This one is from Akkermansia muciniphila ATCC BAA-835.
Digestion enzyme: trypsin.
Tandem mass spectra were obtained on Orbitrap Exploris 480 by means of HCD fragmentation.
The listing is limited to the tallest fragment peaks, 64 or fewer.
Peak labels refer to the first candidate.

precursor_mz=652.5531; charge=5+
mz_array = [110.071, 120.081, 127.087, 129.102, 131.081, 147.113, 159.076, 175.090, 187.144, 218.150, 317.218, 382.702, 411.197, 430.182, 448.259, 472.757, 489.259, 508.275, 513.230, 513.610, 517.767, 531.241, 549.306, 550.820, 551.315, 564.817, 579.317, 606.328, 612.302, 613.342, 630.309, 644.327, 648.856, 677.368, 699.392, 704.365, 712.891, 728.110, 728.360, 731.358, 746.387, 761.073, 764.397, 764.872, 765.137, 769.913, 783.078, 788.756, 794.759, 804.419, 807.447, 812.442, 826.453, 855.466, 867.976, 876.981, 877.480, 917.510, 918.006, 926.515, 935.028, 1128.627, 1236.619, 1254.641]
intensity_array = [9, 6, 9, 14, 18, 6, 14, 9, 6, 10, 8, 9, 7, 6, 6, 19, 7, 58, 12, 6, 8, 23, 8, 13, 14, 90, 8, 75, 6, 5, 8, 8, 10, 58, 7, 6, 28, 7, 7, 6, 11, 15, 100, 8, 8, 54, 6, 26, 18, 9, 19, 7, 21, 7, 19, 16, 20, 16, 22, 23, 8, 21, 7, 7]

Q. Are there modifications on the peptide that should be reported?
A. No, none to report.

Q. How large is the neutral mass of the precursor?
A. By the relation M = (m/z − 1.00728) × 5, M is 3257.729 Da.

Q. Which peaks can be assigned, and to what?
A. y1 +K 147.113, y2 +A 218.150, y3 +V 317.218, y4 +M 448.259, y5 +T 549.306, y6 +G 606.328, y7 +A 677.368, y8 +S 764.397, y8^2 382.702, y9 +I 877.480, y14^2 704.365, y16^2 +TV 804.419, b7 807.447, b8^2 +H 472.757, b9^2 +A 508.275, b10 +I 1128.627, b10^2 564.817, b11^2 +P 613.342, b12^2 +A 648.856, b14^2 +GA 712.891, b15^2 +N 769.913, b15^3 513.610, b16^2 +L 826.453, b17^2 +T 876.981, b18^2 +V 926.515, b22^3 761.073, b23^3 +T 794.759, y1-H2O 129.102, y8-H2O 746.387, b17-H2O^2 867.976, b18-H2O^2 917.510, b18-NH3^2 918.006, int(SA-CO) 131.081, int(SA) 159.076, int(PAGAN) 411.197, imm H 110.071

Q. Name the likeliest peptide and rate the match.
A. TREVLAHHAIPAGANLTVKDGETISAGTMVAK [99%]